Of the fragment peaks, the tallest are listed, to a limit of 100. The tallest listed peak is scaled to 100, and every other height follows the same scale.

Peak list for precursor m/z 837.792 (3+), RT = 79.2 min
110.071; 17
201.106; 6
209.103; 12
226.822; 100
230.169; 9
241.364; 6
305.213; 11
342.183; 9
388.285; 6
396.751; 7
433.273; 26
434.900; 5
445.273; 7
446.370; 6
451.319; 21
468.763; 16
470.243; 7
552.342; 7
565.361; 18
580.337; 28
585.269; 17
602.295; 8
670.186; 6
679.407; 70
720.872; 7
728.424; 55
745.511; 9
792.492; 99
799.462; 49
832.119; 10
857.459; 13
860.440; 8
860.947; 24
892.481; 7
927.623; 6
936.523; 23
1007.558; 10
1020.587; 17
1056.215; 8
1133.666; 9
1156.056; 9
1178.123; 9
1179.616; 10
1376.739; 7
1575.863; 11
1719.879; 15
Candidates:
  (+304.21)-QFVIPMIQDQAHAYNK(+304.21)	0.99
Mods: a TMTpro tag on the N-terminus and a TMTpro tag on K16; Calculated mass: 2510.3601 Da; Bond coverage: 13 of 15; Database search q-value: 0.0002; Source protein: Polyphosphate kinase (ppk, Q6MP55); Location: 111-126; Organism: Bdellovibrio bacteriovorus; Observed mass: 2510.354 Da
Identified fragments: 110.071 is Imm-H | 209.103 is AH internal | 305.213 is cleaved tag | 342.183 is IPM internal | 433.273 is b1 | 451.319 is y1 | 468.763 is y5++ | 470.243 is PMIQ internal | 552.342 is a2 | 565.361 is y2 | 580.337 is b2 | 585.269 is PMIQD internal | 679.407 is b3 | 728.424 is y3 | 792.492 is b4 | 799.462 is y4 | 832.119 is parent-NH3+++ | 860.440 is y12++ | 892.481 is b13++ | 936.523 is y5 | 1007.558 is y6 | 1020.587 is b6 | 1133.666 is b7 | 1376.739 is b9 | 1575.863 is b11 | 1719.879 is y12

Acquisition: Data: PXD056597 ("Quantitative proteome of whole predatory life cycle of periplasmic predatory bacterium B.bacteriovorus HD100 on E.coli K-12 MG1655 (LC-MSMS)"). Derived from Bdellovibrio bacteriovorus HD100. Proteolytic enzyme: trypsin. Data were collected on Orbitrap Fusion Lumos.